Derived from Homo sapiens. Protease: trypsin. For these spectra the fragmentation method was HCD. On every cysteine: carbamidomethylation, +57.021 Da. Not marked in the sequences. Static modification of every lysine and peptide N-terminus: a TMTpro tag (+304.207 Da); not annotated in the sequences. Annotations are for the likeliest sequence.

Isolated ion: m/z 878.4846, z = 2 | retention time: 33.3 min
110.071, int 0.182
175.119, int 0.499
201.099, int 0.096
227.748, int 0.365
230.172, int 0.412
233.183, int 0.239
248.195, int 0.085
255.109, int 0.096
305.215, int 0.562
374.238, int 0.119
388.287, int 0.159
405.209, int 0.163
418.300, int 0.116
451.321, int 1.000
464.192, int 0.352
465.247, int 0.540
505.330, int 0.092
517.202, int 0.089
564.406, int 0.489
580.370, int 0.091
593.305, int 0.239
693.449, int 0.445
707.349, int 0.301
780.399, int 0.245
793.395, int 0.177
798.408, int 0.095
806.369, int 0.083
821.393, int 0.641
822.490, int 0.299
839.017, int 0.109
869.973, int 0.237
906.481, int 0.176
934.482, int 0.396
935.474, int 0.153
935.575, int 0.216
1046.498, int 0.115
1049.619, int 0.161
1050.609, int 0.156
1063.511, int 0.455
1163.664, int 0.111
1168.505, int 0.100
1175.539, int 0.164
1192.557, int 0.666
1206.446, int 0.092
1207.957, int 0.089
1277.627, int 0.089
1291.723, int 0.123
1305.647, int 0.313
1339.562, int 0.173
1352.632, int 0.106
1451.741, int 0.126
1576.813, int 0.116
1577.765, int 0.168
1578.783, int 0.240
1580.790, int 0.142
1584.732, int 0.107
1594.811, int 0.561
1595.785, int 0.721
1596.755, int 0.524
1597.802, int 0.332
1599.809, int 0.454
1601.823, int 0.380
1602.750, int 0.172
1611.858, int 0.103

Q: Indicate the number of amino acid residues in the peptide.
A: It contains 9 residues.

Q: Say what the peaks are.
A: y1 451.321, y2 564.406, y3 693.449, y4 822.490, y5 935.575, y6 1049.619, y7 1163.664, y8 1291.723, b1 465.247, b2 593.305, b3 707.349, b4 821.393, b5 934.482, b6 1063.511, b7 1192.557, b8 1305.647, b6-NH3 1046.498, b7-NH3 1175.539, a4 793.395, a5 906.481, p-NH3^2+ 869.973, cleaved tag 305.215

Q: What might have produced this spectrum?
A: CQNNLEEIK (almost certain, 99%)

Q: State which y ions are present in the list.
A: y1, y2, y3, y4, y5, y6, y7 and y8.

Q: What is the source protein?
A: Dystonin (DST, Q03001), residues 4974 to 4982.